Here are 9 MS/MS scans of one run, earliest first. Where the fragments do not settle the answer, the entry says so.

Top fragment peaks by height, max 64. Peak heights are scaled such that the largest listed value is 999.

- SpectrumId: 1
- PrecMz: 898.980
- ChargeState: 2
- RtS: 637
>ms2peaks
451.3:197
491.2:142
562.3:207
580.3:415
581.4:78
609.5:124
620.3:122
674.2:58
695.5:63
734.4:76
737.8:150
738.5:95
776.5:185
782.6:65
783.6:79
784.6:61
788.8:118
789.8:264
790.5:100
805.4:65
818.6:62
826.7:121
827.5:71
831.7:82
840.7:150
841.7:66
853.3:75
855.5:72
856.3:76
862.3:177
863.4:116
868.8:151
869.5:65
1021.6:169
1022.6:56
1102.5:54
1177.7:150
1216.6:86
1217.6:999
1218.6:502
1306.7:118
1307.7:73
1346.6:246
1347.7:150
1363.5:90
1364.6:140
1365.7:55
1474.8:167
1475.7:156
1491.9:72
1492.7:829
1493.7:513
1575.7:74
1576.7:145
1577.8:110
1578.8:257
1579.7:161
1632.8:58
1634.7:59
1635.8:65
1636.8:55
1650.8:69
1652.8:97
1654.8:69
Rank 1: unknown
Precursor neutral mass: 1795.945 Da

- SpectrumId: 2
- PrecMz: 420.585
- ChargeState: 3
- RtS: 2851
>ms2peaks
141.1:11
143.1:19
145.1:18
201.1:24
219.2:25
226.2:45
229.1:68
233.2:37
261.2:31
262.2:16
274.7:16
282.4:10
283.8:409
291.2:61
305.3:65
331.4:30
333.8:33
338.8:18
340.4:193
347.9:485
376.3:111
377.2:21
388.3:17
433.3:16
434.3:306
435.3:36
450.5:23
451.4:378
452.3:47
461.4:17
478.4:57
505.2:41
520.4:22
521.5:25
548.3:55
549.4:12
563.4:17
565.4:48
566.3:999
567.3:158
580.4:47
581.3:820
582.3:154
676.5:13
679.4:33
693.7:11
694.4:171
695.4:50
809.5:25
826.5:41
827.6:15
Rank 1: (itraq8)-YILDYLR - 0.25
Precursor neutral mass: 1258.733 Da
Assigned peaks:
226.2	y3++
283.8	y4++
340.4	y5++
347.9	b3++
434.3	y3-NH3
435.3	y3-NH3 M+1
451.4	y3
452.3	y3 M+1
548.3	y4-H2O
549.4	y4-H2O M+1
566.3	y4
567.3	y4 M+1
581.3	b2
582.3	b2 M+1
679.4	y5
694.4	b3
695.4	b3 M+1
809.5	b4

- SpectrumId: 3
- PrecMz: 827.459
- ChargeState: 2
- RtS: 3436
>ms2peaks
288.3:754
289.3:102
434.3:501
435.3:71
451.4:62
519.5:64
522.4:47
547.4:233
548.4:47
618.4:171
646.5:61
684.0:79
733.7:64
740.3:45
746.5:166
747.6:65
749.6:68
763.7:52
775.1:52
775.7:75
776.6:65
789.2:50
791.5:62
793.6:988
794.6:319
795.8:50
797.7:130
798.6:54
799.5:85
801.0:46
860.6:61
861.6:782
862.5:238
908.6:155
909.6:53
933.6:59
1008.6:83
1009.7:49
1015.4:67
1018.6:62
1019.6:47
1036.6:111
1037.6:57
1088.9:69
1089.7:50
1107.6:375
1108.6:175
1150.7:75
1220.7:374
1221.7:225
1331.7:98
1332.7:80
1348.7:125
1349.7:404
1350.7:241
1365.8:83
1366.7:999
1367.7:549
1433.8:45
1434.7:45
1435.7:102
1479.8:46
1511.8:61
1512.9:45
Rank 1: (itraq8)-EVISRFNTPMR - 0.50
Precursor neutral mass: 1652.903 Da
Assigned peaks:
288.3	y2-H2O
434.3	b1
435.3	b1 M+1
618.4	a3
646.5	b3
861.6	a5
1008.6	y8 or a6
1018.6	b6-H2O
1036.6	b6
1037.6	b6 M+1
1150.7	b7
1220.7	y10
1221.7	y10 M+1
1331.7	b9-NH3
1332.7	b9-NH3 M+1
1348.7	b9
1479.8	b10

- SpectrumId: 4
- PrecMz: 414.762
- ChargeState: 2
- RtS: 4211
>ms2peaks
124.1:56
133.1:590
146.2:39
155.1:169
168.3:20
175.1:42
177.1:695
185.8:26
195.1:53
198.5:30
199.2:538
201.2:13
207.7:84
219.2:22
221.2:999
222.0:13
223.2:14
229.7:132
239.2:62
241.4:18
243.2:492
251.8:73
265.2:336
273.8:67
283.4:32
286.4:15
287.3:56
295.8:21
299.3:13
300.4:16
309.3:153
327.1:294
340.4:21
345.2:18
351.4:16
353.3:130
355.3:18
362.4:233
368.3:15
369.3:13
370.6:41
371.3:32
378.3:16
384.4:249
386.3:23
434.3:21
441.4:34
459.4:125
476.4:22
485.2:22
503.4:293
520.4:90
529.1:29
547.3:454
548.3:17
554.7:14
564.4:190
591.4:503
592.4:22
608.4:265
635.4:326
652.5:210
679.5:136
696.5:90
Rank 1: unidentified
Precursor neutral mass: 827.509 Da

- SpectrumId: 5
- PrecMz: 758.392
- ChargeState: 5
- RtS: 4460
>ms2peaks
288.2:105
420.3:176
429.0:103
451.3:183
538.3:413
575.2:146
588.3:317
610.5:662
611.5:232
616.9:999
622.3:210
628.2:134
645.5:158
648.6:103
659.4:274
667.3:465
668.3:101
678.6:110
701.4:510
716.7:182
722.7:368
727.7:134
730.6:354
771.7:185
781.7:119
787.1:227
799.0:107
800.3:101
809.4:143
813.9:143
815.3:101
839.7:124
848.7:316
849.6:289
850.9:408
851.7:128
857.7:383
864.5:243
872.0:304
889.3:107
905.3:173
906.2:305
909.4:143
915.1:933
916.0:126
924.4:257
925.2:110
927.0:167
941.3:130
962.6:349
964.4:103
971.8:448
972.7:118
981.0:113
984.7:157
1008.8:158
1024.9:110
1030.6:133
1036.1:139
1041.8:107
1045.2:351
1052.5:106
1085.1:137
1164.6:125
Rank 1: unassigned
Precursor neutral mass: 3786.924 Da

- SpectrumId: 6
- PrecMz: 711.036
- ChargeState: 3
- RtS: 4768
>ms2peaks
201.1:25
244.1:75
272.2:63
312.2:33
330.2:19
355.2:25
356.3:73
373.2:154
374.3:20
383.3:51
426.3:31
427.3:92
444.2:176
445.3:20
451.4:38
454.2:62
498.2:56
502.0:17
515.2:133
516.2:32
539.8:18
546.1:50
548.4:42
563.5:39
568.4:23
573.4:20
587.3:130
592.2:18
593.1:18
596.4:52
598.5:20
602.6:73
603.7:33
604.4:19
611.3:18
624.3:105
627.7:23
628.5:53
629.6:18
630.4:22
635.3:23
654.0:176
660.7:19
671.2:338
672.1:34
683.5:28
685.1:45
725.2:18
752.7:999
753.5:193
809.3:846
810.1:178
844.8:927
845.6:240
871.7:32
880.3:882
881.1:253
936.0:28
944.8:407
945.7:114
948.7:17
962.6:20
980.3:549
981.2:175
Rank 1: no confident match
Precursor neutral mass: 2130.086 Da

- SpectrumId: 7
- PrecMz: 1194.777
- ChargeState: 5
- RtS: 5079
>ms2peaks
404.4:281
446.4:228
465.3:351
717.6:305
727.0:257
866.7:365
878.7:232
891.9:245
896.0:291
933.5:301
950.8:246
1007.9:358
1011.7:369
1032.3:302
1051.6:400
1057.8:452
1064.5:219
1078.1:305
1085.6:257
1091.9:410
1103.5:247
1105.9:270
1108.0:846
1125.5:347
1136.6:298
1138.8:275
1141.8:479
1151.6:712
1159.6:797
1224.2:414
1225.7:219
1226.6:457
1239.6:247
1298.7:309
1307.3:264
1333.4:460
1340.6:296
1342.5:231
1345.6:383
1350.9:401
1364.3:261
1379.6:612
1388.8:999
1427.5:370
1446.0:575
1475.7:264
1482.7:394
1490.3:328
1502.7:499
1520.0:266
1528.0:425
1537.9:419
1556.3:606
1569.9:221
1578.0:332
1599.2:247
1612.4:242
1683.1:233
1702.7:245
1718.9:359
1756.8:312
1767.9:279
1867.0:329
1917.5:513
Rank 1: none found
Precursor neutral mass: 5968.849 Da

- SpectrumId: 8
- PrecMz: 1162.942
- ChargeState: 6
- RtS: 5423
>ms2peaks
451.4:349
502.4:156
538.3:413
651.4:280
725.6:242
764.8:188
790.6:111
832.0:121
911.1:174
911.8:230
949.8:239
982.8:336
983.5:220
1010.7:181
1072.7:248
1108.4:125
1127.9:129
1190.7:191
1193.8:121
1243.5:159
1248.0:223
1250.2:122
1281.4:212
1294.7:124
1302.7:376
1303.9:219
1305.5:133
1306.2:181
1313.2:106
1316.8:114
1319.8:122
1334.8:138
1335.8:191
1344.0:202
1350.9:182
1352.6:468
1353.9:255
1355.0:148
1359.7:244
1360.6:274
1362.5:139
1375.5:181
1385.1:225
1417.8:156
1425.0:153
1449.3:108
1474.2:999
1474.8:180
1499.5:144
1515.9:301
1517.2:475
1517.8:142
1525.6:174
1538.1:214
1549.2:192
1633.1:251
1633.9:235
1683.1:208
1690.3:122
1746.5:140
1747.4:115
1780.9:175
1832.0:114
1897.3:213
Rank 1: no reliable match
Precursor neutral mass: 6971.608 Da

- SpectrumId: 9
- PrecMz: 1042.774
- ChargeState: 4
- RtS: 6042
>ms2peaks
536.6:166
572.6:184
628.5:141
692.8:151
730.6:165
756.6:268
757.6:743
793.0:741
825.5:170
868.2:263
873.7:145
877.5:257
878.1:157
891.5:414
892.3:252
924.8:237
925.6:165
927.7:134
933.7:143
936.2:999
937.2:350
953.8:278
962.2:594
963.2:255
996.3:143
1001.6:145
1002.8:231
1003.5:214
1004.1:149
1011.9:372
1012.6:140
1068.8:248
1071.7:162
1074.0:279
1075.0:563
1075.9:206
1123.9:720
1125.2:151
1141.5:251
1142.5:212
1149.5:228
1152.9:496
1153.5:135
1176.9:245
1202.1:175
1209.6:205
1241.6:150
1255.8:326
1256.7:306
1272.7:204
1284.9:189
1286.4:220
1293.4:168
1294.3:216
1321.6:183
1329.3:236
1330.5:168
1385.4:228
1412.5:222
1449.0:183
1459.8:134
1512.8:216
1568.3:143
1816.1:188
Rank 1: unidentified
Precursor neutral mass: 4167.067 Da

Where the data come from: Sample source (organism): Rattus rattus. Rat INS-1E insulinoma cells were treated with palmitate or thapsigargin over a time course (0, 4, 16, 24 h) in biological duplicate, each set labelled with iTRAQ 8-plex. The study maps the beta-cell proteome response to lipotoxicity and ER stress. Recorded for this sample: material: INS-1E insulinoma cells; strain: INS-1E. Digestion of the proteins employed trypsin. These are CID spectra acquired on LTQ Orbitrap Velos. The fragment scans are low resolution (about ±0.5 m/z).